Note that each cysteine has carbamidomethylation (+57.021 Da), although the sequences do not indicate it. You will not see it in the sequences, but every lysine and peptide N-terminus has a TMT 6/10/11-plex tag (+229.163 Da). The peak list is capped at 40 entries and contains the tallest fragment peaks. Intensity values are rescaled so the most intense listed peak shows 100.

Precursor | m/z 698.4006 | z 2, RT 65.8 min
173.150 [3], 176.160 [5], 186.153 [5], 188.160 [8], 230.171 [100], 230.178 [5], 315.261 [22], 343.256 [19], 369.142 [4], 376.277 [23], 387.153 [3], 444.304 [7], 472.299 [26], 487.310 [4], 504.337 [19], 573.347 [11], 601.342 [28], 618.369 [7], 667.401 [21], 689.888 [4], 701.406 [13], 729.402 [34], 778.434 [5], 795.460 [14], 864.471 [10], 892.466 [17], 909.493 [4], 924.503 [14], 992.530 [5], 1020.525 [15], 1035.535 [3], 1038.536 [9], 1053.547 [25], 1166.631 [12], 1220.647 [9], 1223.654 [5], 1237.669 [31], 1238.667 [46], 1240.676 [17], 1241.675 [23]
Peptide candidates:
  IEEQYQK	0.99
PTMs: only the fixed ones
Elemental formula: C57[13C]8H104N12[15N]2O19
Precursor error: +4.0 ppm
Intensity explained: 70%
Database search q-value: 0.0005
Taxon: Desulfitobacterium hafniense
Neutral mass: 1394.787 Da
Order not shown by the fragments: none
Annotated peaks: 230.171 = tag ion | 315.261 = a1 | 343.256 = b1 | 369.142 = int. EEQ-H2O | 376.277 = y1 | 387.153 = int. EEQ | 444.304 = a2 | 472.299 = b2 | 487.310 = y2-NH3 | 504.337 = y2 | 573.347 = a3 | 601.342 = b3 | 667.401 = y3 | 689.888 = precursor-NH3^2+ | 701.406 = a4 | 729.402 = b4 | 778.434 = y4-NH3 | 795.460 = y4 | 864.471 = a5 | 892.466 = b5 | 924.503 = y5 | 992.530 = a6 | 1020.525 = b6 | 1035.535 = y6-H2O | 1053.547 = y6

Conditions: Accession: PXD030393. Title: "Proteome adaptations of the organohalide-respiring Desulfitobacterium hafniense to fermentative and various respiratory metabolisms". Sample source (organism): Desulfitobacterium hafniense DCB-2. Conditions of this sample: strain: DCB-2; material: cells; extract: OFF-Gel peptide fraction; fraction: 02. The peptides result from digestion with trypsin. Which instrument and fragmentation? Orbitrap Fusion Lumos and HCD.